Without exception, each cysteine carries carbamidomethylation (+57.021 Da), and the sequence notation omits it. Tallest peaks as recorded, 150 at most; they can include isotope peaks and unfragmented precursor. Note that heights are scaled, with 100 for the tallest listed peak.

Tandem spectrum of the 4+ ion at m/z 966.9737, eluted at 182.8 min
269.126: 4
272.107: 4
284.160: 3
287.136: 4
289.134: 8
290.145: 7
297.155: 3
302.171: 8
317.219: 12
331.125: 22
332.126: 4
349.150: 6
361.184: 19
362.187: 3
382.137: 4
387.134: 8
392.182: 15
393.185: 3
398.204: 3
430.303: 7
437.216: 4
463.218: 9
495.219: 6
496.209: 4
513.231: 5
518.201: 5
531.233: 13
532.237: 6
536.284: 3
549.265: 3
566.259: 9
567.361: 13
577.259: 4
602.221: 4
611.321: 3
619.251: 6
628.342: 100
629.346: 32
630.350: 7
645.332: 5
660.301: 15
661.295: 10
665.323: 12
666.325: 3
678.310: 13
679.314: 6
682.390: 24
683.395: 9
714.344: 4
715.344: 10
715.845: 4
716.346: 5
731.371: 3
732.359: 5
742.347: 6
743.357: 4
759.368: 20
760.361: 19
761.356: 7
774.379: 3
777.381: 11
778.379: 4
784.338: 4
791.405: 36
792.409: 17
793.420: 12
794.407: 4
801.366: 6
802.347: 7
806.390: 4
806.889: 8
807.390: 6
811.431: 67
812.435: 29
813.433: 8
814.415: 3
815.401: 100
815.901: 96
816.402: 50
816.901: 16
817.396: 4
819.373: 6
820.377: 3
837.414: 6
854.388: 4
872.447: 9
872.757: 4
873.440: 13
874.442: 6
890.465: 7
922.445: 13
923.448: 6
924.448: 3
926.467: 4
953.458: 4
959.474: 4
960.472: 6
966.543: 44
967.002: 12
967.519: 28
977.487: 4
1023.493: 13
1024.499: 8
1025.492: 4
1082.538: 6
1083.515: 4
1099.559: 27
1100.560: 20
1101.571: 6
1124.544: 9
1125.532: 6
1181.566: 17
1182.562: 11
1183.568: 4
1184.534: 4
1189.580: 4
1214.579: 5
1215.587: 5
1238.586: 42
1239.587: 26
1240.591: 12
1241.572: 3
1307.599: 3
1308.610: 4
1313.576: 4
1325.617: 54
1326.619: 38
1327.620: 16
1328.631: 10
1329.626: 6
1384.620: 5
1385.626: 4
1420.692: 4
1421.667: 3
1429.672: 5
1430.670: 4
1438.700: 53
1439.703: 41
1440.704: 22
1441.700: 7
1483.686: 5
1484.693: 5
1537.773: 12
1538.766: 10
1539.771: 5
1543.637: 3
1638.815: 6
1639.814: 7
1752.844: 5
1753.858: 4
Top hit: (+43.01)-FNSIMKCDVDIRKDLYANTVLSGGTTMYPGIADR (probable, 85%)
Modified residues: carbamylation on the N-terminus; Chemical formula: C166H266N46O54S3; Observed mass: 3863.866 Da; Order taken from the database: F1-N18, P29-I31, D33-R34
Ion assignments: 628.342 y6; 1325.617 y13; 1438.700 y14; 1238.586 y12; 1439.703 y14 M+1; 1326.619 y13 M+1; 791.405 y7; 629.346 y6 M+1; 1239.587 y12 M+1; 1440.704 y14 M+2; 361.184 y3; 1181.566 y11; 792.409 y7 M+1; 1327.620 y13 M+2; 392.182 int(DLY); 1023.493 y9; 922.445 y8; 1537.773 y15; 1240.591 y12 M+2; 1182.562 y11 M+1; 1538.766 y15 M+1; 1328.631 y13 M+3; 1124.544 y10; 463.218 int(DLYA); 1024.499 y9 M+1; 1639.814 y16 M+1; 630.350 y6 M+2; 1441.700 y14 M+3; 290.145 y2; 1638.815 y16; 619.251 b5-NH3; 923.448 y8 M+1; 349.150 int(YAN); 1539.771 y15 M+2; 1420.692 y14-H2O; 269.126 int(ANT-H2O); 1183.568 y11 M+2; 287.136 int(ANT); 1308.610 y13-H2O M+1; 924.448 y8 M+2; 611.321 y6-NH3; 393.185 int(DLY) M+1; 362.187 y3 M+1; 1307.599 y13-H2O; 1421.667 y14-NH3; 774.379 y7-NH3

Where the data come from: Derived from Homo sapiens. Recorded for this sample: material: cell line; strain: OVCAR5. Tandem mass spectra were obtained by HCD.